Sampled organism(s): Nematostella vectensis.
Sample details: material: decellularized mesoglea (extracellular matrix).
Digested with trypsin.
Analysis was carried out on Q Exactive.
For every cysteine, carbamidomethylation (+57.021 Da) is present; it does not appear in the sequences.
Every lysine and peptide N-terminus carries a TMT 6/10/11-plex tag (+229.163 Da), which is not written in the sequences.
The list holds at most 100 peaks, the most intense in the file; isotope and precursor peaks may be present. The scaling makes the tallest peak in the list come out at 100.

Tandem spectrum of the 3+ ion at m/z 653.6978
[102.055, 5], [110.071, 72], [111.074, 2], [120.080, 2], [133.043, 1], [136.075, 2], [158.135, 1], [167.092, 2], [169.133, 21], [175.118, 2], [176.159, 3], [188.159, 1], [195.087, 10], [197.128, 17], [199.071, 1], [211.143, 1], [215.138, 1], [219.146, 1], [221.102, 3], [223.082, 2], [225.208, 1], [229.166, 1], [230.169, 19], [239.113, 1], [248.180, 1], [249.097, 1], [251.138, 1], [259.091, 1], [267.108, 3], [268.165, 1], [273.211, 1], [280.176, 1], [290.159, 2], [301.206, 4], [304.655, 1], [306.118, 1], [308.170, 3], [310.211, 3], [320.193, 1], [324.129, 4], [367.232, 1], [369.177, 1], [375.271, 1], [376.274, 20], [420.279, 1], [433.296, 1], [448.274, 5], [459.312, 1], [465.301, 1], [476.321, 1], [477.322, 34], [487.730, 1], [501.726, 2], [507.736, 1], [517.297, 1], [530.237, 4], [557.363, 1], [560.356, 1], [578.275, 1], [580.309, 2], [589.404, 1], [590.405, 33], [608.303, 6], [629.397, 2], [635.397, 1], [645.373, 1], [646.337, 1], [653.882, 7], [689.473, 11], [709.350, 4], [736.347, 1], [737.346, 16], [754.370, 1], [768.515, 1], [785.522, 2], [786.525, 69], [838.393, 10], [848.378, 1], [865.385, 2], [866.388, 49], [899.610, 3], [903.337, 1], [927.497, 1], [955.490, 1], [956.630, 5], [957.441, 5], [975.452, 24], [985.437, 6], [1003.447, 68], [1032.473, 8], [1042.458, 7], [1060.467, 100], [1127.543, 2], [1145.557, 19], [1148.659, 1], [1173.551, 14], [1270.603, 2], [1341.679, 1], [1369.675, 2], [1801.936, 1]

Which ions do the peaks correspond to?
376.274  y1
477.322  y2
590.405  y3
689.473  y4
786.525  y5
899.610  y6
956.630  y7
301.206  b1
448.274  b2
608.303  b3
737.346  b4
866.388  b5
1003.447  b6
1060.467  b7
1173.551  b8
1270.603  b9
1369.675  b10
459.312  y2-H2O
768.515  y5-H2O
848.378  b5-H2O
985.437  b6-H2O
1042.458  b7-H2O
578.275  b8-H2O(2+)
273.211  a1
420.279  a2
580.309  a3
709.350  a4
838.393  a5
975.452  a6
1032.473  a7
1145.557  a8
1341.679  a10
167.092  HG-CO internal
169.133  PV-CO internal
195.087  HG internal
197.128  PV internal
211.143  LP internal
215.138  IT internal
239.113  EH-CO internal
249.097  EH-H2O internal
259.091  Q[+0.9840]E internal
267.108  EH internal
268.165  GLP internal
306.118  EHG-H2O internal
308.170  HGL internal
310.211  LPV internal
324.129  EHG internal
367.232  GLPV internal
102.055  immonium E
110.071  immonium H
120.080  immonium F
133.043  immonium C(cam)
230.169  intact tag
111.074  immonium H iso1

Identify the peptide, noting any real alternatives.
AFCQ[+0.9840]EHGLPVITK (confidence 0.99)

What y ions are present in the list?
y1, y2, y3, y4, y5, y6 and y7.

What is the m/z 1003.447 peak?
You are looking at b6 at m/z 1003.447, which corresponds to the first 6 residues (AFCQEH), charge 1+.

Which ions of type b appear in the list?
b1, b2, b3, b4, b5, b6, b7, b8, b9 and b10.